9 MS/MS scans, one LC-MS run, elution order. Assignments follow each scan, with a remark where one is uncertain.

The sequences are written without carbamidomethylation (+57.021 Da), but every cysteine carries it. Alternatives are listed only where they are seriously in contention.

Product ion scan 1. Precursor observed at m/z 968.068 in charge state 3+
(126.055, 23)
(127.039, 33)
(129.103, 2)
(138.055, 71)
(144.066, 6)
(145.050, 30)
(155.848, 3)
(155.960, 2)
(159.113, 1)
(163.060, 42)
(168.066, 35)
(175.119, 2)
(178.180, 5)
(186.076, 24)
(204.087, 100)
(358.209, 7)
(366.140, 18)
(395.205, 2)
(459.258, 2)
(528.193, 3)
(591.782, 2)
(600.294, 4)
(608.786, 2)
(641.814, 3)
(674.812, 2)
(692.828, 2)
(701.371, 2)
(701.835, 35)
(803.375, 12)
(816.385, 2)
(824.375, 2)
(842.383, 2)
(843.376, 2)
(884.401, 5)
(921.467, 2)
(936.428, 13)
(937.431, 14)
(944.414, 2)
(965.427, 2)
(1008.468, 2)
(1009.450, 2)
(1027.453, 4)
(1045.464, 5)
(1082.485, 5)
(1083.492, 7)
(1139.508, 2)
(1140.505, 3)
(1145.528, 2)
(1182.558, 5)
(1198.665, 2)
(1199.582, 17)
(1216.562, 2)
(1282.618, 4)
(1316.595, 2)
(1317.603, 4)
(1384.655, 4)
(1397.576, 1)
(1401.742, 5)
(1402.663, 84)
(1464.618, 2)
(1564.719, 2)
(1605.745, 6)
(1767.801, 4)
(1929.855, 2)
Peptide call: SVAHNMTTPNK with an N-glycan of about 1703 Da, composition not settled
Reliability: 90%
Neutral mass: 2901.182 Da
Identified fragments:
m/z 129.103: y(1)-H2O
m/z 138.055: HexNAc fragment oxonium
m/z 144.066: HexNAc fragment oxonium
m/z 159.113: a(2)
m/z 168.066: HexNAc-2H2O oxonium
m/z 186.076: HexNAc-H2O oxonium
m/z 204.087: HexNAc oxonium
m/z 358.209: y(3)
m/z 366.140: HexHexNAc oxonium
m/z 395.205: b(4)
m/z 459.258: y(4)
m/z 528.193: Hex2HexNAc oxonium
m/z 600.294: Y0²⁺
m/z 701.835: Y1²⁺
m/z 803.375: Y2²⁺
m/z 824.375: b(8)-H2O
m/z 842.383: b(8)
m/z 884.401: Y3²⁺
m/z 965.427: Y4²⁺
m/z 1199.582: Y0
m/z 1402.663: Y1
m/z 1605.745: Y2
m/z 1767.801: Y3
m/z 1929.855: Y4

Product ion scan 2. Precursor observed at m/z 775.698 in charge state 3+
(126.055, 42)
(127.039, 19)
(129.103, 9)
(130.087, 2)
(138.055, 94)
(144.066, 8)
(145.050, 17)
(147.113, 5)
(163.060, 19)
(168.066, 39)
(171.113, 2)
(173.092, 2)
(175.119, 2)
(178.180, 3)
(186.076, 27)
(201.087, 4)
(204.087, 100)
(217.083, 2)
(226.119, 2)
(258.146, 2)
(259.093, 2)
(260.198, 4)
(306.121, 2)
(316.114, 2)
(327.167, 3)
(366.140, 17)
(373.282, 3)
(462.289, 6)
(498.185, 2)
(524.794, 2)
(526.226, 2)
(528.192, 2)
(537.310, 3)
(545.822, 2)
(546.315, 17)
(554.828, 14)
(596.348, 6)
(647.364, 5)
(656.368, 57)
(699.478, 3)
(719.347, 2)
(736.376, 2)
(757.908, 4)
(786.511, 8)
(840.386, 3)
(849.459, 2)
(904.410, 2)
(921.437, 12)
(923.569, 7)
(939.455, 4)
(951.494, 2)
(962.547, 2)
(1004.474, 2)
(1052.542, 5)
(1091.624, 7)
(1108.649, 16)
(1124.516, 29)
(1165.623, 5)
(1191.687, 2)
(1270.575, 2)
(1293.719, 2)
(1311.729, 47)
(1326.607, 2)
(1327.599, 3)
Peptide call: AN[+1216.4229]HSGAVVLLK
Reliability: 90%
PTMs: an N-glycan of composition HexNAc2Hex5 on N2
Calculated monoisotopic mass: 2324.0629 Da
Neutral mass: 2324.072 Da
Residues the ladder does not order: A1-N2, G5-V8
Identified fragments:
m/z 129.103: y(1)-H2O
m/z 130.087: y(1)-NH3
m/z 138.055: HexNAc fragment oxonium
m/z 144.066: HexNAc fragment oxonium
m/z 147.113: y(1)
m/z 168.066: HexNAc-2H2O oxonium
m/z 171.113: internal AV
m/z 186.076: HexNAc-H2O oxonium
m/z 204.087: HexNAc oxonium
m/z 260.198: y(2)
m/z 306.121: b(3)-NH3
m/z 366.140: HexHexNAc oxonium
m/z 373.282: y(3)
m/z 462.289: y(9)²⁺
m/z 528.192: Hex2HexNAc oxonium
m/z 554.828: Y0²⁺
m/z 656.368: Y1²⁺
m/z 699.478: y(7)
m/z 719.347: b(8)-NH3
m/z 736.376: b(8)
m/z 757.908: Y2²⁺
m/z 786.511: y(8)
m/z 849.459: b(9)
m/z 923.569: y(9)
m/z 962.547: b(10)
m/z 1108.649: Y0
m/z 1311.729: Y1

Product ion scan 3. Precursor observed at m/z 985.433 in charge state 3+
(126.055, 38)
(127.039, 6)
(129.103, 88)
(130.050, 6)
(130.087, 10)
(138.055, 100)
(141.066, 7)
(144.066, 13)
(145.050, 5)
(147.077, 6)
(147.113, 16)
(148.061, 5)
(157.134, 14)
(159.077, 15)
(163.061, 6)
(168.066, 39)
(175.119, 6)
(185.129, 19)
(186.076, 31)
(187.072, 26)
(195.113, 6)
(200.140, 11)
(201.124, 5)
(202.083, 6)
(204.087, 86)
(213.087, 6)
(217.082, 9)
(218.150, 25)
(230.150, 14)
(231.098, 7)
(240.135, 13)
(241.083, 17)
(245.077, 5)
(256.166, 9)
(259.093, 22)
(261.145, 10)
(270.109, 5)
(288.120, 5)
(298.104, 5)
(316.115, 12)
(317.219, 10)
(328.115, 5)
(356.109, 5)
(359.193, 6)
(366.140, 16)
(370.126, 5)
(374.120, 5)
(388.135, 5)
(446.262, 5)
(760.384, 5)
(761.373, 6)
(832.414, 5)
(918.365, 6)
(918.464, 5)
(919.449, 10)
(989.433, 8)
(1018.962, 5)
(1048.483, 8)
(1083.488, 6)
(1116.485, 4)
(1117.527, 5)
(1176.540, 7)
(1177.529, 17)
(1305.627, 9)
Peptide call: none found
Neutral mass: 2953.277 Da

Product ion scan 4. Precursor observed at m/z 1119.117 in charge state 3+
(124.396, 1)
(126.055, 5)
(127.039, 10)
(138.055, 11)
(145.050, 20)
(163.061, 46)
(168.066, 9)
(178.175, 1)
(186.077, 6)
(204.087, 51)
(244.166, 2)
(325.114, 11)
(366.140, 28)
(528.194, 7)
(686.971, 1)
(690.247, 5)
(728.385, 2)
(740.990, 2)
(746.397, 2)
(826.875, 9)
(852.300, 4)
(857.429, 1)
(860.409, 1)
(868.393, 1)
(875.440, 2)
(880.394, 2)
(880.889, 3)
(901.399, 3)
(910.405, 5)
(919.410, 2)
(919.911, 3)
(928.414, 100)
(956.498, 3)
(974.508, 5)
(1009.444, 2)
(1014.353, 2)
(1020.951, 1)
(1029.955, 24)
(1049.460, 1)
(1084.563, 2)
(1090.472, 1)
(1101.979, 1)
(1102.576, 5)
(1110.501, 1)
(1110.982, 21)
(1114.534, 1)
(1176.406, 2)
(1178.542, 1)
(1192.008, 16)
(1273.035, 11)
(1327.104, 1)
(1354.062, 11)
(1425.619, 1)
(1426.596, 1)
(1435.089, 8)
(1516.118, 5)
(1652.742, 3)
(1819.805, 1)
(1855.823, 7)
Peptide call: N[+1702.5813]LSFSEDGYQMHPK
Reliability: 90%
PTMs: an N-glycan of composition HexNAc2Hex8 on N1
Calculated monoisotopic mass: 3354.3114 Da
Neutral mass: 3354.329 Da
Residues the ladder does not order: N1-L2, S3-D7, G8-H12, P13-K14
Identified fragments:
m/z 138.055: HexNAc fragment oxonium
m/z 168.066: HexNAc-2H2O oxonium
m/z 186.077: HexNAc-H2O oxonium
m/z 204.087: HexNAc oxonium
m/z 244.166: y(2)
m/z 366.140: HexHexNAc oxonium
m/z 528.194: Hex2HexNAc oxonium
m/z 686.971: Y2³⁺
m/z 740.990: Y3³⁺
m/z 826.875: Y0²⁺
m/z 860.409: y(7)
m/z 928.414: Y1²⁺
m/z 1029.955: Y2²⁺
m/z 1110.982: Y3²⁺
m/z 1192.008: Y4²⁺
m/z 1273.035: Y5²⁺
m/z 1425.619: y(12)
m/z 1652.742: Y0
m/z 1855.823: Y1

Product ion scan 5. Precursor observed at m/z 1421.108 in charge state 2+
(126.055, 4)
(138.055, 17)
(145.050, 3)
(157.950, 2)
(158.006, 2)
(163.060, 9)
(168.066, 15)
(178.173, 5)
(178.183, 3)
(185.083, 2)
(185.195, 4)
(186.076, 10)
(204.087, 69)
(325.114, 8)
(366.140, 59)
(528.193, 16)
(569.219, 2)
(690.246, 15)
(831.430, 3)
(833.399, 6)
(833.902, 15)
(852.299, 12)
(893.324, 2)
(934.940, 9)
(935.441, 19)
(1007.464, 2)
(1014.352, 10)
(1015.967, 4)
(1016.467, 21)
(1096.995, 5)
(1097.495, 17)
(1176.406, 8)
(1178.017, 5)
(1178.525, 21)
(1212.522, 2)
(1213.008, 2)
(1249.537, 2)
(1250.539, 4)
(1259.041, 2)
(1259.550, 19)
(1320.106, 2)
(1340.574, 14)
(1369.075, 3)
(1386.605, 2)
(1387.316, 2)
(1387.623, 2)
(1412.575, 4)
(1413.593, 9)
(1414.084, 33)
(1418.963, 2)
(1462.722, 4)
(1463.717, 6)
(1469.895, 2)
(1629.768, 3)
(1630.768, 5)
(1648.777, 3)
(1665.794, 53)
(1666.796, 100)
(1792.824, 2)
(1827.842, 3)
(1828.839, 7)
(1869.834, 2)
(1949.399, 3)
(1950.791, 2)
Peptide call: unknown
Neutral mass: 2840.201 Da

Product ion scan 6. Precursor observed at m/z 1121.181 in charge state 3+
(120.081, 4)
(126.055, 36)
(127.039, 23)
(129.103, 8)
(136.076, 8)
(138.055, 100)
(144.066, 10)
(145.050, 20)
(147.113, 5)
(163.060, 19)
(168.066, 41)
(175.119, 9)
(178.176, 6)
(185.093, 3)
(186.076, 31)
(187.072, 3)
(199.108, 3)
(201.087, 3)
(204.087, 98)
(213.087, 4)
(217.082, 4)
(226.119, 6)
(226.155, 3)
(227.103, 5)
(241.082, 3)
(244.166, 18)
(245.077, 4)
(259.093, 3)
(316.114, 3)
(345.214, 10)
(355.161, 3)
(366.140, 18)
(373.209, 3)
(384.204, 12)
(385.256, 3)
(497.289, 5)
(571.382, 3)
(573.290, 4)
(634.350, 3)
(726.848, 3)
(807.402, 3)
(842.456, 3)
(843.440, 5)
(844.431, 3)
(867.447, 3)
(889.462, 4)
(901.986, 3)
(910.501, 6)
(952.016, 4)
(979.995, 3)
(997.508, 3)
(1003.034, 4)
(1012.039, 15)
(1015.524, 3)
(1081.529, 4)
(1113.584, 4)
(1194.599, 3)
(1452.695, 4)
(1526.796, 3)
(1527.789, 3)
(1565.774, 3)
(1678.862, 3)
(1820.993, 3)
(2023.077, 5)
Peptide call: VFHIHN[+1540.5285]ESWVLLTPK via the M+1 peak
Reliability: 90%
PTMs: an N-glycan of composition HexNAc2Hex7 on N6
Calculated monoisotopic mass: 3359.5066 Da
Neutral mass: 3360.521 Da (M+1 peak)
Residues the ladder does not order: V1-H3, N6-V10
Identified fragments:
m/z 120.081: immonium F
m/z 129.103: y(1)-H2O
m/z 138.055: HexNAc fragment oxonium
m/z 144.066: HexNAc fragment oxonium
m/z 147.113: y(1)
m/z 168.066: HexNAc-2H2O oxonium
m/z 186.076: HexNAc-H2O oxonium
m/z 199.108: internal TP
m/z 204.087: HexNAc oxonium
m/z 217.082: internal ES
m/z 226.155: y(2)-H2O
m/z 244.166: y(2)
m/z 345.214: y(3)
m/z 366.140: HexHexNAc oxonium
m/z 384.204: b(3)
m/z 497.289: b(4)
m/z 571.382: y(5)
m/z 634.350: b(5)
m/z 910.501: Y0²⁺
m/z 1012.039: Y1²⁺
m/z 1113.584: Y2²⁺
m/z 1194.599: Y3²⁺
m/z 2023.077: Y1

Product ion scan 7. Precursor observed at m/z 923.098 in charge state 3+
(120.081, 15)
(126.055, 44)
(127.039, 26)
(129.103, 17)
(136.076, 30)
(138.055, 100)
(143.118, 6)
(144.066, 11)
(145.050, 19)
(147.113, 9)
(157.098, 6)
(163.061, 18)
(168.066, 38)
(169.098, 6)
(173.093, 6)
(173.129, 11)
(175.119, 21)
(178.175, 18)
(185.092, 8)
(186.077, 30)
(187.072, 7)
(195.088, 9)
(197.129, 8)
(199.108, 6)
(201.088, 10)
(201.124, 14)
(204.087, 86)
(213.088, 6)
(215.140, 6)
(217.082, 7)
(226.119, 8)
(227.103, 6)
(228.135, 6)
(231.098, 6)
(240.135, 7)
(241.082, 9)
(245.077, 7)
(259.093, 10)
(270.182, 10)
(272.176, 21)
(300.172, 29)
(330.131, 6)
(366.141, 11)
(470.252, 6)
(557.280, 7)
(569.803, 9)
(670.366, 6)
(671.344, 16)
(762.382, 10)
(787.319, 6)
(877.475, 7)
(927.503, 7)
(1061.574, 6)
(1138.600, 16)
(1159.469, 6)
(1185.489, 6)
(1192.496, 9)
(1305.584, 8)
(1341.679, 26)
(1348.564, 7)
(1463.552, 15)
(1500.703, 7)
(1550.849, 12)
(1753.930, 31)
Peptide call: WLLPN[+1216.4229]GTVLSHASR
Reliability: 90%
PTMs: an N-glycan of composition HexNAc2Hex5 on N5
Calculated monoisotopic mass: 2766.2594 Da
Neutral mass: 2766.272 Da
Residues the ladder does not order: W1-L2, P4-N5, G6-V8, H11-S13
Identified fragments:
m/z 138.055: HexNAc fragment oxonium
m/z 144.066: HexNAc fragment oxonium
m/z 168.066: HexNAc-2H2O oxonium
m/z 173.129: internal TV-CO
m/z 175.119: y(1)
m/z 186.077: HexNAc-H2O oxonium
m/z 201.124: internal TV
m/z 204.087: HexNAc oxonium
m/z 272.176: a(2)
m/z 300.172: b(2)
m/z 366.141: HexHexNAc oxonium
m/z 470.252: y(4)
m/z 557.280: y(5)
m/z 569.803: y(11)²⁺
m/z 670.366: y(6)
m/z 877.475: Y1²⁺
m/z 927.503: y(9)
m/z 1138.600: y(11)
m/z 1550.849: Y0
m/z 1753.930: Y1

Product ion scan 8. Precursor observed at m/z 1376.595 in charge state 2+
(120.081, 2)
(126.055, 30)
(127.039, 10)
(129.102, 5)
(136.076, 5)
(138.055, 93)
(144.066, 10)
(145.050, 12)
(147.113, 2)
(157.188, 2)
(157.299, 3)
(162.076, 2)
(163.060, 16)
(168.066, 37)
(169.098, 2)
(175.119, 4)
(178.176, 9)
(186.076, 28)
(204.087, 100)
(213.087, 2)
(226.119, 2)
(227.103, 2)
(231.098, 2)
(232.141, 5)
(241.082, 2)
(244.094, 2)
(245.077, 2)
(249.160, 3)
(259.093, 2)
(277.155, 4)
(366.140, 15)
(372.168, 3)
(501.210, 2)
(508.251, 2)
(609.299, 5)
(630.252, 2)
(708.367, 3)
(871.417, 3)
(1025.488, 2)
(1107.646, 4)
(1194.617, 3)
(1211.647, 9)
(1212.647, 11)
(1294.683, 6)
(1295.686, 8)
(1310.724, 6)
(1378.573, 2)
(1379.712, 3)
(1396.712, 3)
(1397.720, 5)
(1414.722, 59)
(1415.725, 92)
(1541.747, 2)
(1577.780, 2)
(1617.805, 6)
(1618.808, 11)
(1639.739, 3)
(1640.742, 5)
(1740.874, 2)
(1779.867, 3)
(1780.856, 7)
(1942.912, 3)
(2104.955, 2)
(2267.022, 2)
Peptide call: YLIN[+1540.5285]VTFEGR
Reliability: 90%
PTMs: an N-glycan of composition HexNAc2Hex7 on N4
Calculated monoisotopic mass: 2751.1631 Da
Neutral mass: 2751.175 Da
Residues the ladder does not order: Y1-L2, I3-N4, F7-E8
Identified fragments:
m/z 120.081: immonium F
m/z 136.076: immonium Y
m/z 138.055: HexNAc fragment oxonium
m/z 144.066: HexNAc fragment oxonium
m/z 168.066: HexNAc-2H2O oxonium
m/z 175.119: y(1)
m/z 186.076: HexNAc-H2O oxonium
m/z 204.087: HexNAc oxonium
m/z 232.141: y(2)
m/z 249.160: a(2)
m/z 277.155: b(2)
m/z 366.140: HexHexNAc oxonium
m/z 508.251: y(4)
m/z 609.299: y(5)
m/z 708.367: y(6)
m/z 1211.647: Y0
m/z 1212.647: Y0 isotope
m/z 1414.722: Y1
m/z 1415.725: Y1 isotope
m/z 1617.805: Y2
m/z 1779.867: Y3

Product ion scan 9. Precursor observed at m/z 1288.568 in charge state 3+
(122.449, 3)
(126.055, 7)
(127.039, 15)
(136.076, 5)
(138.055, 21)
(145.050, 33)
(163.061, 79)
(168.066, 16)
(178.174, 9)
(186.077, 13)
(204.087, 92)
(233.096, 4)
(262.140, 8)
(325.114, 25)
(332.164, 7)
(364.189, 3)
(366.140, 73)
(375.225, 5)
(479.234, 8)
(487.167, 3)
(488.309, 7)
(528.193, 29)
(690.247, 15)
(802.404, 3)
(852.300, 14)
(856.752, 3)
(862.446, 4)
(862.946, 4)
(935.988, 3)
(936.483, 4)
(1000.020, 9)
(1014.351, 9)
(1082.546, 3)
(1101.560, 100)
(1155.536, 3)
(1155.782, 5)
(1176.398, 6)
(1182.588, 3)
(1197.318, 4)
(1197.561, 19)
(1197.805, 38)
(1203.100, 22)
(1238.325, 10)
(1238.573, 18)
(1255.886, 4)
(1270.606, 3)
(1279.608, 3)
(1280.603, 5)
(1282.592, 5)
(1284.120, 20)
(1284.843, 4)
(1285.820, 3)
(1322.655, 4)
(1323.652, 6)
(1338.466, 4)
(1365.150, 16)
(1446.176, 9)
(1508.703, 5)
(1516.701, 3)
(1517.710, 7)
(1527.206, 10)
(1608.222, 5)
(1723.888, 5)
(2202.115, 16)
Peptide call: TMVFPVMYLNESVLIDK, glycosylated (about 1865 Da of glycan, composition uncertain)
Reliability: 90%
Neutral mass: 3862.682 Da
Identified fragments:
m/z 136.076: immonium Y
m/z 138.055: HexNAc fragment oxonium
m/z 168.066: HexNAc-2H2O oxonium
m/z 186.077: HexNAc-H2O oxonium
m/z 204.087: HexNAc oxonium
m/z 233.096: b(2)
m/z 262.140: y(2)
m/z 332.164: b(3)
m/z 366.140: HexHexNAc oxonium
m/z 375.225: y(3)
m/z 479.234: b(4)
m/z 488.309: y(4)
m/z 528.193: Hex2HexNAc oxonium
m/z 802.404: Y2³⁺
m/z 1000.020: Y0²⁺
m/z 1082.546: b(9)
m/z 1101.560: Y1²⁺
m/z 1203.100: Y2²⁺
m/z 1284.120: Y3²⁺
m/z 1365.150: Y4²⁺
m/z 1446.176: Y5²⁺
m/z 2202.115: Y1

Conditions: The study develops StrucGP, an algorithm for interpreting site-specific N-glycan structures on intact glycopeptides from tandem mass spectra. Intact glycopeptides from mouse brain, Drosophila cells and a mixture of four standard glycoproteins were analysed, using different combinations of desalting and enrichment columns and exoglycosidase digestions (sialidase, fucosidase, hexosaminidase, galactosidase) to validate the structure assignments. Conditions of this sample: organism: Mus musculus; material: brain; treatment: sialidase. The proteins were cleaved with trypsin. Instrument and fragmentation method: Orbitrap Fusion Lumos, HCD.